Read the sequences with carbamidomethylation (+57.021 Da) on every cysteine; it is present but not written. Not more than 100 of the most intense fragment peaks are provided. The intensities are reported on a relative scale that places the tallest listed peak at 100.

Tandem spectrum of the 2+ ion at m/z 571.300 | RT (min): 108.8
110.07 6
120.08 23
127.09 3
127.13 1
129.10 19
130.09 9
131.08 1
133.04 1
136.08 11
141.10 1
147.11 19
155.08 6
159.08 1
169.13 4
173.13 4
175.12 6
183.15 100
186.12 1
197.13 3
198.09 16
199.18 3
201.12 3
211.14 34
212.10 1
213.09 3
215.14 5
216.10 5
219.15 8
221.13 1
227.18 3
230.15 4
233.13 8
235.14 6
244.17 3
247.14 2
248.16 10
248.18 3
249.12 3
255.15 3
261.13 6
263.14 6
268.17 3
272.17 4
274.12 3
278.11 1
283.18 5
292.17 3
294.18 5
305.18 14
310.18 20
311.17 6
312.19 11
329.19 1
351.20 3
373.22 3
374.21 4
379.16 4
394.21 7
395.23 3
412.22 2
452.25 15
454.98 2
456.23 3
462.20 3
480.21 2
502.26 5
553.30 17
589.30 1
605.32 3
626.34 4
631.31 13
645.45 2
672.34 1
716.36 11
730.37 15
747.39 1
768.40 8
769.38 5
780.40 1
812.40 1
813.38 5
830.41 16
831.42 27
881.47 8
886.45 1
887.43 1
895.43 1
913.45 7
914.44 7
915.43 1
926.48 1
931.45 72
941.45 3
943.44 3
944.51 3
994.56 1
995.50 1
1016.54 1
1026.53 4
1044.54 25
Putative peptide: PLTNYTFGTK
Certainty: 99%
Modifications: none
Chemical formula: C53H80N12O16
Calculated mass: 1140.5815 Da
From protein: Cleavage and polyadenylation specificity factor subunit 5 (NUDT21, O43809)
Location: 41-50
Protein's organism: Homo sapiens
Identified fragments: 147.11 is y1, 248.16 is y2, 305.18 is y3, 452.25 is y4, 553.30 is y5, 716.36 is y6, 830.41 is y7, 931.45 is y8, 1044.54 is y9, 211.14 is b2, 312.19 is b3, 589.30 is b5, 129.10 is y1-H2O, 130.09 is y1-NH3, 230.15 is y2-H2O, 812.40 is y7-H2O, 813.38 is y7-NH3, 913.45 is y8-H2O, 1026.53 is y9-H2O, 294.18 is b3-H2O, 672.34 is b6-H2O, 183.15 is a2, 131.08 is int(GT-CO), 159.08 is int(GT), 197.13 is int(LT-H2O), 198.09 is int(TN-H2O), 215.14 is int(LT), 216.10 is int(TN), 221.13 is int(TF-CO), 249.12 is int(TF), 278.11 is int(NY), 379.16 is int(TNY), 480.21 is int(TNYT), 120.08 is immonium F, 136.08 is immonium Y, 914.44 is y8-H2O M+1

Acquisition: The sample is from Homo sapiens. Sample conditions: strain: HEK293T; material: cells; method: Q Exactive, data-dependent MS/MS. Fragmentation technique: HCD.